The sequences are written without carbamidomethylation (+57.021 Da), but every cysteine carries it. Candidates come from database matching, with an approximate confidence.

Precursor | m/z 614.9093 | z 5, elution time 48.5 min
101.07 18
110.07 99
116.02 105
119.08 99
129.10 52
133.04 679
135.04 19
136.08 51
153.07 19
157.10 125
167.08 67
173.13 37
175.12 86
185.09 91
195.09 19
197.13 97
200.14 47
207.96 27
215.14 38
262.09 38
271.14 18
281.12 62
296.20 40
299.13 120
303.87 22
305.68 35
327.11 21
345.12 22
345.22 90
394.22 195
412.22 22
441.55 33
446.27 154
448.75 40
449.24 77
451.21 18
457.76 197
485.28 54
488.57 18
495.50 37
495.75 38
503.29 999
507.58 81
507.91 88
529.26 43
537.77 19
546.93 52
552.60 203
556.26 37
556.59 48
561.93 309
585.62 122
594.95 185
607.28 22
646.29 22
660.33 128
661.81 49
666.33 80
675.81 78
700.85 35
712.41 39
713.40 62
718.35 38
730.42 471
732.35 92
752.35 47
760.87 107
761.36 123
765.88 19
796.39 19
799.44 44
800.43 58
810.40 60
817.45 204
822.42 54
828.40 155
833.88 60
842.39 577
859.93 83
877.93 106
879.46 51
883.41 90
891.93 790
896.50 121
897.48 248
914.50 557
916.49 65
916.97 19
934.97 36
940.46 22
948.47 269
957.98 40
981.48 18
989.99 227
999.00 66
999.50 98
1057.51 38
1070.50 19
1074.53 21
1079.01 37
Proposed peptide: KAGHPFM(ox)WNQHLGYVLTCPSNLGTGLR (98%)
Formula: C137H208N40O37S2; Monoisotopic mass: 3069.5066 Da; Mass error: +1.2 ppm; Matched intensity: 81%; Bond coverage: 18 of 26; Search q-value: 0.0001; From protein: Creatine kinase M-type (CKM, P06732); Location: 266-292; Species: Homo sapiens; Order taken from the database: G3-H4, P5-Q10, N21-L22, G25-L26
Ions assigned: 175.12 -> y1, 345.22 -> y3, 446.27 -> y4, 503.29 -> y5, 730.42 -> y7, 817.45 -> y8, 914.50 -> y9, 457.76 -> y9++, 1074.53 -> y10, 537.77 -> y10++, 981.48 -> y26+++, 200.14 -> b2, 394.22 -> b4, 607.28 -> b10++, 675.81 -> b11++, 732.35 -> b12++, 488.57 -> b12+++, 760.87 -> b13++, 507.58 -> b13+++, 842.39 -> b14++, 561.93 -> b14+++, 891.93 -> b15++, 594.95 -> b15+++, 948.47 -> b16++, 999.00 -> b17++, 666.33 -> b17+++, 1079.01 -> b18++, 485.28 -> y5-H2O, 712.41 -> y7-H2O, 713.40 -> y7-NH3, 799.44 -> y8-H2O, 800.43 -> y8-NH3, 896.50 -> y9-H2O, 897.48 -> y9-NH3, 448.75 -> y9-H2O++, 449.24 -> y9-NH3++, 1057.51 -> y10-NH3, 529.26 -> y10-NH3++, 752.35 -> b13-NH3++, 833.88 -> b14-NH3++, 883.41 -> b15-NH3++, 989.99 -> b17-H2O++, 1070.50 -> b18-NH3++, 157.10 -> PS-CO internal, 167.08 -> PS-H2O internal, 185.09 -> PS internal, 195.09 -> GH internal, 197.13 -> LT-H2O internal, 215.14 -> LT internal, 262.09 -> TC internal, 281.12 -> PSN-H2O internal, 299.13 -> PSN internal, 327.11 -> CPS-H2O internal, 345.12 -> CPS internal, 412.22 -> PSNL internal, 101.07 -> immonium Q, 110.07 -> immonium H, 133.04 -> immonium C(cam), 136.08 -> immonium Y, 507.91 -> b13+++ isotope, 761.36 -> b13++ isotope, 999.50 -> b17++ isotope

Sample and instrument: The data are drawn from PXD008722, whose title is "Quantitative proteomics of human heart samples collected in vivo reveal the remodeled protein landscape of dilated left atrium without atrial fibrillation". The sample originates from Homo sapiens. Proteins were cut into peptides with trypsin. The instrument was Q Exactive, and the fragmentation method was HCD.